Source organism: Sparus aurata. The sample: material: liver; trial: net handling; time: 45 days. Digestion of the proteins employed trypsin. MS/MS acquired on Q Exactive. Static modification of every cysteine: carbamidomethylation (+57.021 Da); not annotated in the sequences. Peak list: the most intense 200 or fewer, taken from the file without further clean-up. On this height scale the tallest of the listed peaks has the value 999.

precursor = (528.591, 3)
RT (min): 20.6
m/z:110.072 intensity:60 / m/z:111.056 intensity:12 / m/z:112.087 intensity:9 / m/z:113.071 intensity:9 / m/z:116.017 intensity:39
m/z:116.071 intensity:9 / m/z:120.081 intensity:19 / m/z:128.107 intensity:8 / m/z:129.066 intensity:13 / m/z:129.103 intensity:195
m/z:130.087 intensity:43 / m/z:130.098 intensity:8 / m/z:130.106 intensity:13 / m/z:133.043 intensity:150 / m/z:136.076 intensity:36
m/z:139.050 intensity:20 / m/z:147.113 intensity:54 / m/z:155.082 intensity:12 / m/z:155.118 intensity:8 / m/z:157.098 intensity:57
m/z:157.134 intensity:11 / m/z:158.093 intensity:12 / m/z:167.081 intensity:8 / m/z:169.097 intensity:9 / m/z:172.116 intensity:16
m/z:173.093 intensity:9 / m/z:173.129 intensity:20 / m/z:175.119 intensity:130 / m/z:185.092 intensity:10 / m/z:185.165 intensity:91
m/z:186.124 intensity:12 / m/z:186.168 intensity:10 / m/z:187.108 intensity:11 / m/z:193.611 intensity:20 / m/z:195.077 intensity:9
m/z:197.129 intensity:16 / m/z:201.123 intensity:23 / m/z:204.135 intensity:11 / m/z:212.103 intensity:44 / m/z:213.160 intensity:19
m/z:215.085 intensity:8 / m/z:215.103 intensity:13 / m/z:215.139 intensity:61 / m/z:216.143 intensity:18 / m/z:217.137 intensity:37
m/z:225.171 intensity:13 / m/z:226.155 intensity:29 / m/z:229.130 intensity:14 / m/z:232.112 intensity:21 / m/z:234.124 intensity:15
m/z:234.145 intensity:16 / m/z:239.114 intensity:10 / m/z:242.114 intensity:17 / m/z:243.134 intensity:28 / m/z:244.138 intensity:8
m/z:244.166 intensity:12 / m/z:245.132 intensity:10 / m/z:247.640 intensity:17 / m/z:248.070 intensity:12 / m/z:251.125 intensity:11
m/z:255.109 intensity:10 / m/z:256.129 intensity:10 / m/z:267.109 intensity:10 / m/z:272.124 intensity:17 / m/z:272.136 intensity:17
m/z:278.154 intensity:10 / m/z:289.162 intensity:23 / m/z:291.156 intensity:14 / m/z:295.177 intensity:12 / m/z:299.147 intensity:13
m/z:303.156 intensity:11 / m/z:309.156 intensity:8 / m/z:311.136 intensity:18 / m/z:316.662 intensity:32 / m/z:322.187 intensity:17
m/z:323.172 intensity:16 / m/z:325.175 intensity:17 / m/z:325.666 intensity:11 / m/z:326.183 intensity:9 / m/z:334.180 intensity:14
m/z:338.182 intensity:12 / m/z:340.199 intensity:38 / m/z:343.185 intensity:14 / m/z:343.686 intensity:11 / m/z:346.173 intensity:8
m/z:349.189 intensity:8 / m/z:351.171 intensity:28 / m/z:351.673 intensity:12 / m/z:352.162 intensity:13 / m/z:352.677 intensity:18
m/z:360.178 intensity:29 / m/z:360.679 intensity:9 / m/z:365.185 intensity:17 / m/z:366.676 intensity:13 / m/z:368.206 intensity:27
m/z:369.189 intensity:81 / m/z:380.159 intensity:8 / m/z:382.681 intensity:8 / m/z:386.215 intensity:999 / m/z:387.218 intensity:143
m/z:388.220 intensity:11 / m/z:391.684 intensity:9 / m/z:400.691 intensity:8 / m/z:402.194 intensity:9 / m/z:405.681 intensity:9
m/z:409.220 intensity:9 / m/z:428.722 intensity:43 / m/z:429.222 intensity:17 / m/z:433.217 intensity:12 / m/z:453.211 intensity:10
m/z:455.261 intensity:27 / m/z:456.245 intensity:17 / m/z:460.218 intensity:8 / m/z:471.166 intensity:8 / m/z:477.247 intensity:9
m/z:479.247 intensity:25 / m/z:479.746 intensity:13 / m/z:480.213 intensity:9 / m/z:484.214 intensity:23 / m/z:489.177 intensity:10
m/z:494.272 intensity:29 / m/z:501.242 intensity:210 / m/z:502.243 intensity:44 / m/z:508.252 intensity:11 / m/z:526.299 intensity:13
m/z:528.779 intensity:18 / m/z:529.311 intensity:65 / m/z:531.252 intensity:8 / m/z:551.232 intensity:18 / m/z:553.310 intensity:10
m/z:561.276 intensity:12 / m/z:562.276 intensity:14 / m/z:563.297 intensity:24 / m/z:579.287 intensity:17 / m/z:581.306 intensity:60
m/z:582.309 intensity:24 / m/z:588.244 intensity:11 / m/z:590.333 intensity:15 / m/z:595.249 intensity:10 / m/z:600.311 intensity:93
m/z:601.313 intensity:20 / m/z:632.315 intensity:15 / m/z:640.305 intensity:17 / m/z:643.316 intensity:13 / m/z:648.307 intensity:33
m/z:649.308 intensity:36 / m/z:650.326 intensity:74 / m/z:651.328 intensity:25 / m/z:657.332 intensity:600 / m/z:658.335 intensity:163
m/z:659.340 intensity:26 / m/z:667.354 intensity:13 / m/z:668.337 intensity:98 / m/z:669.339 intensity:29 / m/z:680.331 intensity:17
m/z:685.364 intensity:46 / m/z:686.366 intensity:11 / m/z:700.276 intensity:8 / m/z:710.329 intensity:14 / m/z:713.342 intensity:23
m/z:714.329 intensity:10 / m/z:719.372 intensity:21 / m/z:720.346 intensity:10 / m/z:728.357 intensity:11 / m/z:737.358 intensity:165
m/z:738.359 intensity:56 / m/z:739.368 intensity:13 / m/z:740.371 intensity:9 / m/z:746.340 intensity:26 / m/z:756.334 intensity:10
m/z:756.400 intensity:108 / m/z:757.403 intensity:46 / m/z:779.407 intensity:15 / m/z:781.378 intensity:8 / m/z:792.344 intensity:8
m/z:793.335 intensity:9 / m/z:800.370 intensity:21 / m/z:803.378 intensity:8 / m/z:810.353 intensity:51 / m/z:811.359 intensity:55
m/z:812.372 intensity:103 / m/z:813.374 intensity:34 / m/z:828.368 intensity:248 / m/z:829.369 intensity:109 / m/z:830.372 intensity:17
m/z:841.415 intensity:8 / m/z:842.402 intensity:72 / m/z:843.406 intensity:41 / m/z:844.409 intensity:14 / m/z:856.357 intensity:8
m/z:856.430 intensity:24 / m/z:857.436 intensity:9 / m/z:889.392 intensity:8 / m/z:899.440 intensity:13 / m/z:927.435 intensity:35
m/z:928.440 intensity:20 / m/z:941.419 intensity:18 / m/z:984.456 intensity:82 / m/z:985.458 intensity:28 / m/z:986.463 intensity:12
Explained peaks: y1 (175.119); y2 (289.162); y3 (386.215); y3²⁺ (193.611); y4 (501.242); y4²⁺ (251.125); y5 (600.311); y6 (657.332); y7 (756.400); b2 (226.155); b3 (340.199); b5 (494.272); b5²⁺ (247.640); b6 (581.306); b6²⁺ (291.156); b7 (668.337); b8 (828.368); b9 (927.435); b10 (984.456); b13²⁺ (648.307); y1-NH3 (158.093); y2-NH3 (272.136); y3-H2O (368.206); y3-NH3 (369.189); y4-NH3 (484.214); y6-NH3 (640.305); b3-H2O (322.187); b3-NH3 (323.172); b5-NH3 (477.247); b6-H2O (563.297); b7-H2O (650.326); b7-H2O²⁺ (325.666); b8-H2O (810.353); b8-H2O²⁺ (405.681); a6 (553.310); a8 (800.370); a9 (899.440); int. VG-CO (129.103); int. PG (155.082); int. VG (157.098); int. VD-CO (187.108); int. PN (212.103); int. VD (215.103); int. PGS (242.114); int. SC (248.070); int. GVD (272.124); int. PNP (309.156); int. PNPGS (453.211); int. PGSSC (489.177); int. PGSSCV (588.244); immonium R-NH3 (112.087); immonium C(cam) (133.043); int. VG-CO iso1 (130.106); y3 iso1 (387.218); y3 iso2 (388.220); y4 iso1 (502.243); b6 iso1 (582.309); y5 iso1 (601.313); b7-H2O iso1 (651.328); y6 iso1 (658.335); y6 iso2 (659.340); b7 iso1 (669.339); y7 iso1 (757.403); b8 iso1 (829.369); b8 iso2 (830.372); b9 iso1 (928.440); b10 iso1 (985.458); b10 iso2 (986.463)
Assignment: KPNPGSSCVGVDPNR
Posterior probability: 0.99
Formula: C64H106N22O23S
Monoisotopic mass: 1582.7522 Da
Species: Sparus aurata
Precursor neutral mass: 1582.751 Da